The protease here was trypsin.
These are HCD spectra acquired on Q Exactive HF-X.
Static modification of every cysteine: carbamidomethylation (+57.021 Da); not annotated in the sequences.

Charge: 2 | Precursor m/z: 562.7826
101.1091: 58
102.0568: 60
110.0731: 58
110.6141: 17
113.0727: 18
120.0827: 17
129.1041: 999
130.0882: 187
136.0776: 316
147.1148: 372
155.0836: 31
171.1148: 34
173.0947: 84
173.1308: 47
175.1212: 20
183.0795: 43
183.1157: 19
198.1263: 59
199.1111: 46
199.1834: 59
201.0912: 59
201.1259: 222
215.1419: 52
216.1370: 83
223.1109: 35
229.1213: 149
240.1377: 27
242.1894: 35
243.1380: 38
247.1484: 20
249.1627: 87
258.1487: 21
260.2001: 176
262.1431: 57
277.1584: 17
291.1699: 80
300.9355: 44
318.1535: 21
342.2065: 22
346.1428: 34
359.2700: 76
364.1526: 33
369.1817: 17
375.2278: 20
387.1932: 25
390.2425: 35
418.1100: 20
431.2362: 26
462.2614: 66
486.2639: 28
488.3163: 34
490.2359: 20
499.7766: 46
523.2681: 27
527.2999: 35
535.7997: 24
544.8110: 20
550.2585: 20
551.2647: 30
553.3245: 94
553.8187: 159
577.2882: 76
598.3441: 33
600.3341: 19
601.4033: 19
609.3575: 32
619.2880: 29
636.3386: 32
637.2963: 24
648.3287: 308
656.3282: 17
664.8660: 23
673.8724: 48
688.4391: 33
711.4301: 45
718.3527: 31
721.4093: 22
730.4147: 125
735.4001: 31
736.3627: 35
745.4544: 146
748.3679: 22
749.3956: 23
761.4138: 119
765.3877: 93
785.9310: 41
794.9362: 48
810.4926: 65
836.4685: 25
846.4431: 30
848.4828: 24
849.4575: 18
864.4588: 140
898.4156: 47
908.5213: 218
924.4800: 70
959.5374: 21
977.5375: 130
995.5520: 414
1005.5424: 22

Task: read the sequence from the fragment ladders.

The precursor at m/z 562.7826, charge 2+, has a neutral mass of 1123.551 Da.

y ladder, read from the C-terminal end, beginning with water plus a proton (19.018):
y1 147.1148: +128.0970 = K
y2 262.1431: +115.0283 = D
y3 375.2278: +113.0847 = L/I
y4 462.2614: +87.0336 = S
y5 577.2882: +115.0268 = D
y6 648.3287: +71.0405 = A
y7 761.4138: +113.0851 = L/I
y8 924.4800: +163.0662 = Y
Taking the last y ion from MH+ leaves 200.08 = a gap that may be A + E (this step gives no order)

b series from the N-terminal end, starting value H+ (1.007):
b2 201.0912: +200.0839 = a gap that may be A + E (this step gives no order)
b3 364.1526: +163.0614 = Y

Putting the steps together: [200.0839 Da]YLADSLDK. This is not a full sequence. L stands for leucine or isoleucine, which have the same mass.

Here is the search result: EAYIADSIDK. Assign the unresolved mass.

EA accounts for the 200.0839 gap (calc. 200.080).
The whole peptide comes to 1123.540 Da, against 1123.551 measured.

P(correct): 99%
Peak labels: 101.11 is imm. K, 102.06 is a1, 129.10 is y1-H2O, 130.09 is y1-NH3, 136.08 is imm. Y, 147.11 is y1, 173.09 is a2, 183.08 is b2-H2O, 201.09 is b2, 262.14 is y2, 346.14 is b3-H2O, 364.15 is b3, 375.23 is y3, 387.19 is int IADS, 462.26 is y4, 577.29 is y5, 648.33 is y6, 761.41 is y7, 924.48 is y8
Apparently also in the isolation window: KSYGSLEVLK/2 at m/z 562.33, with 216.14 is b2, 260.20 is y2, 359.27 is y3, 488.32 is y4, 601.40 is y5, 636.34 is b6, 745.45 is y7, 765.39 is b7, 864.46 is b8, 908.52 is y8, 977.54 is b9, 995.55 is y9